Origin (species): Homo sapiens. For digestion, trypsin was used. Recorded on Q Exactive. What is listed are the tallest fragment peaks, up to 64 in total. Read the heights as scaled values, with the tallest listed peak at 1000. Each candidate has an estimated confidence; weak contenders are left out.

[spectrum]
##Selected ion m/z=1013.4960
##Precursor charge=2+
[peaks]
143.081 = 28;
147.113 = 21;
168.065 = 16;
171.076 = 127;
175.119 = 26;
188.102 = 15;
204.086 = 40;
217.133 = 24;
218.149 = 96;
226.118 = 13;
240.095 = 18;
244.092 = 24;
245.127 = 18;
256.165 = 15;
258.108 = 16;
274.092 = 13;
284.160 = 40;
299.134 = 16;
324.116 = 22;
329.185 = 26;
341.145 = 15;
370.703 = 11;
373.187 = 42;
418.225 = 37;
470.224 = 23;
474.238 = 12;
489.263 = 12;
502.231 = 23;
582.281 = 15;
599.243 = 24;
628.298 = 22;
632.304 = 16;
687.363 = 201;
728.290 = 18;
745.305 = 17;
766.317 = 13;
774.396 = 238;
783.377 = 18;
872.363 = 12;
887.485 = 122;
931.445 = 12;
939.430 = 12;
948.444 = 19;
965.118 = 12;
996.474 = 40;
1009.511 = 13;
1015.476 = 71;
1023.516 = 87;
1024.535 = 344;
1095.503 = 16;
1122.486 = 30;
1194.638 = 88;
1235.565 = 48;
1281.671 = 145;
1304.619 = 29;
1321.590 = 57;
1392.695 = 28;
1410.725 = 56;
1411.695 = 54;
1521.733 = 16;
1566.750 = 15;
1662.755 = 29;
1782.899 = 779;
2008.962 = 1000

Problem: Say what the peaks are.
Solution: 147.113 is y1 +K | 218.149 is y2 +A | 418.225 is y4 +AE | 489.263 is y5 +A | 687.363 is y7 +PT | 774.396 is y8 +S | 887.485 is y9 +L | 1024.535 is y10 +H | 1194.638 is y12 +GL | 1281.671 is y13 +S | 1410.725 is y14 +E | 1782.899 is y17 +PFQ | 244.092 is b2 +QD | 341.145 is b3 +P | 745.305 is b6 +FQE | 329.185 is y3-H2O | 1392.695 is y14-H2O | 1521.733 is y15-NH3 | 324.116 is b3-NH3 | 599.243 is b5-NH3 | 728.290 is b6-NH3 | 1122.486 is b10-NH3 | 1235.565 is b11-NH3 | 1662.755 is b16-NH3 | 931.445 is b18-H2O(2+) | 143.081 is int. AA | 217.133 is int. PF-CO | 240.095 is int. QE-H2O | 245.127 is int. PF | 258.108 is int. QE | 373.187 is int. PFQ | 470.224 is int. PTAAE | 502.231 is int. PFQE

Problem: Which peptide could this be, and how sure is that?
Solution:
* QDPFQESGLHLSPTAAEAK (confidence 0.99)